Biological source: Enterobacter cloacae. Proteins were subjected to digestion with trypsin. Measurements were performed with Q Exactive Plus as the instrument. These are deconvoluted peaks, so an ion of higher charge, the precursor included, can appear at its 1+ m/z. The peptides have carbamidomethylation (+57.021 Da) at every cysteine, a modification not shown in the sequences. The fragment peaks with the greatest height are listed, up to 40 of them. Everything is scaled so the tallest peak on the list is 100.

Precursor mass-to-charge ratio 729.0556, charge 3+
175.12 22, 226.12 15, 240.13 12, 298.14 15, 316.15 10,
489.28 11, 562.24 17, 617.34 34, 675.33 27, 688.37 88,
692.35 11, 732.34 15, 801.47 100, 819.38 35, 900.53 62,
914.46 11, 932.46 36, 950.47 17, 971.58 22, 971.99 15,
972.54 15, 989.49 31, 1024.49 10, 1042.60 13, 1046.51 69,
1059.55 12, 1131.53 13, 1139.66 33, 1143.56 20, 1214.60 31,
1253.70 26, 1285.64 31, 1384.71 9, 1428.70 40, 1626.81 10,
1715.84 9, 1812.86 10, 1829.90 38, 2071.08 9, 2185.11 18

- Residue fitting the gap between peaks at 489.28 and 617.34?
  The gap amounts to 128.06; the matching residue is glutamine (Q) at residue mass 128.06.

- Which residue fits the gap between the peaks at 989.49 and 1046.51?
  Observed 57.02, residue mass 57.02, matched to glycine (G).

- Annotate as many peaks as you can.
  175.12: y1 +R
489.28: y4 +NSI
617.34: y5 +Q
688.37: y6 +A
900.53: y8 +VL
1042.60: y10 +AA
1139.66: y11 +P
1253.70: y13 +GG
562.24: b5
675.33: b6 +L
732.34: b7 +G
819.38: b8 +S
932.46: b9 +I
989.49: b10 +G
1046.51: b11 +G
1143.56: b12 +P
1214.60: b13 +A
1285.64: b14 +A
1384.71: b15 +V
914.46: b9-H2O
226.12: int GPA
240.13: int PAA

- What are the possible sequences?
  HGGFYLGSIGGPAAVLAQNSIR 0.99

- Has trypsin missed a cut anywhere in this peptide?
  None present.